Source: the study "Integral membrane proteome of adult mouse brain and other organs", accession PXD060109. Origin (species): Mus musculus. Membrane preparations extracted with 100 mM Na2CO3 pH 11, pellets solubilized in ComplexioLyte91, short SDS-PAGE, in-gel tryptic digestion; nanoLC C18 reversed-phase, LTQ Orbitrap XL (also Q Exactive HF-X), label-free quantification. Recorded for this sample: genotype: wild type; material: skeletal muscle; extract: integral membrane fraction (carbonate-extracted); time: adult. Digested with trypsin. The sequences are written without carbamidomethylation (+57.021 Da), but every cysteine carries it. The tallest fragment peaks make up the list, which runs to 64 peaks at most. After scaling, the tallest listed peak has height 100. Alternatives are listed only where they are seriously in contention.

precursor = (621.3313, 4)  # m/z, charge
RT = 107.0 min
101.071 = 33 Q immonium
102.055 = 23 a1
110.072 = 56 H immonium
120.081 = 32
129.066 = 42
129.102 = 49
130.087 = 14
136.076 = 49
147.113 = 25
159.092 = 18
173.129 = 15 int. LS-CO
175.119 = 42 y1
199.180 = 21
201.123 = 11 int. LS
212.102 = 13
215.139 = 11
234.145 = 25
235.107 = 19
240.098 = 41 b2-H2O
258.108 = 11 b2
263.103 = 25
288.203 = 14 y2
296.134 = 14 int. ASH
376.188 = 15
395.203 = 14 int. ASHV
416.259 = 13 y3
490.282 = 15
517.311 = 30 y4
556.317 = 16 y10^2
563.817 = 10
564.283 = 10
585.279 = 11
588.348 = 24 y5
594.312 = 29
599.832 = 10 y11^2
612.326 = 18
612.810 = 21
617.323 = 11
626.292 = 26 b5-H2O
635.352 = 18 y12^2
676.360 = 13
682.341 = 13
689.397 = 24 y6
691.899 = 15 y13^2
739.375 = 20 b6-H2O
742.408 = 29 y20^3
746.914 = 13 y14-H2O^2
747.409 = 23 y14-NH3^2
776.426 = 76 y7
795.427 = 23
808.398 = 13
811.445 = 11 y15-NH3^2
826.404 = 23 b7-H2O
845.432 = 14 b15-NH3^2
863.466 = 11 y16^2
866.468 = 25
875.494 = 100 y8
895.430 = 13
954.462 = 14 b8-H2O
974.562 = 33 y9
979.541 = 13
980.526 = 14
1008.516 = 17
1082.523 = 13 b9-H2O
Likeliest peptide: EQTERLSQQIASHVVSTATQLR
Assignment confidence: high, 99%
Precursor mass error: +1.0 ppm; Share of listed intensity explained: 57%; Backbone bonds with an ion: 15 of 21; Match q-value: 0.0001; Protein: Reticulon-2 (Rtn2, O70622); Residues the ladder does not order: E1-Q2, T3-L6, S7-Q9